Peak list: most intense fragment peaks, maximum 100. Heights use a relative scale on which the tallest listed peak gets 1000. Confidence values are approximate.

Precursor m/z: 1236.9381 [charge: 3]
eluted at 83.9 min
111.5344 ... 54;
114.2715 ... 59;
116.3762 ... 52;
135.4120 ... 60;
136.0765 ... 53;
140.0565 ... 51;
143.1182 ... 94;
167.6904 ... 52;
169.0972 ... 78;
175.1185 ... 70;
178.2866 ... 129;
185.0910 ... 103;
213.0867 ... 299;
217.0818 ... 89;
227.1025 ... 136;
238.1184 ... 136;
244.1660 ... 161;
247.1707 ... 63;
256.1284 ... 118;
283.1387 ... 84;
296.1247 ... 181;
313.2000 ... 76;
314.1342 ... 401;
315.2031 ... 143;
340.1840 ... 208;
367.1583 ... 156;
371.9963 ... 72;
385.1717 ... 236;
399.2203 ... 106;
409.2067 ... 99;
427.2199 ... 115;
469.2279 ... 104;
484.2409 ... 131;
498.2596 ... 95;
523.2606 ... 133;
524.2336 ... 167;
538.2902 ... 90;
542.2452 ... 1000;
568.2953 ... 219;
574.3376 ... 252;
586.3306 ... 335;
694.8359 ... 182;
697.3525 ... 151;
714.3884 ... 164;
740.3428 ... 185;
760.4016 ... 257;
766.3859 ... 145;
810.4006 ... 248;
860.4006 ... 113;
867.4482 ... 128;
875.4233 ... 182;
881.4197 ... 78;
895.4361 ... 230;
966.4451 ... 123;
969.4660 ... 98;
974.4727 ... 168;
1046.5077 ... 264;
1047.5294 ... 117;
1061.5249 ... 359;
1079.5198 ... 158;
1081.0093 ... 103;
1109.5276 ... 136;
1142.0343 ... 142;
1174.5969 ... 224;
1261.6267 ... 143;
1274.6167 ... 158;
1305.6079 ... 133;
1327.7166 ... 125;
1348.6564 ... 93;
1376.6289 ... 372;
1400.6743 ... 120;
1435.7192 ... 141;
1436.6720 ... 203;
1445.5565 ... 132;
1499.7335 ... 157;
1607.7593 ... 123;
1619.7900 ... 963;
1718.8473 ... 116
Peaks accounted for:
a2	143.1182
internal-PAS-H2O	238.1184
y2	244.1660
internal-PAS	256.1284
internal-PDT-H2O	296.1247
internal-PDT	314.1342
y3	315.2031
internal-PEI	340.1840
internal-EPAS	385.1717
internal-PDTL	427.2199
b5	484.2409
internal-PTPEI	538.2902
internal-PDTLD	542.2452
internal-PEILD	568.2953
y5	574.3376
y7	760.4016
y16^2	810.4006
y8	875.4233
y10	1061.5249
y11	1174.5969
y12	1261.6267
y13	1348.6564
y14	1435.7192
y16	1619.7900
y17	1718.8473
Best hit: AVPDTLDPTPEILDEPASEVPSSSSISVDADKMAPK
Reliability: probable
Runners-up: n/a
Formula: C159H258N38O61S
Calculated monoisotopic mass: 3707.7975 Da
Mass error: -1.4 ppm
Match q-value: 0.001
Protein match: Small ribosomal subunit protein uS10c (RPS10, Q9LK61)
Location: 57-92
Organism: Arabidopsis thaliana
Measured neutral mass: 3707.792 Da
Peptide ends: one end was not made by the enzyme
Order taken from the database: A1-T5, L6-E19, P21-S22, S27-V28, A30-D31, K32-M33, P35-K36

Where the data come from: Sample organism: Arabidopsis thaliana. The study asks how blue light intensity reaches the Arabidopsis circadian clock, showing that CRY2 binds the clock protein PRR9 and limits its phosphorylation. Immunoprecipitation-mass spectrometry of PRR9-GFP from blue-light-exposed transgenic seedlings, in biological replicates, was used to map in vivo PRR9 phosphorylation sites. Experimental condition: genotype: PRR9:PRR9-GFP transgenic; material: seedlings; treatment: blue light 40 µmol m-2 s-1; time: 5 h blue light from ZT0 (ZT5); medium: MS medium with 3% sucrose; extract: GFP-Trap immunoprecipitation of PRR9-GFP, on-bead trypsin digest. The digesting enzyme was trypsin. Spectra were recorded on Orbitrap Fusion Lumos using HCD fragmentation.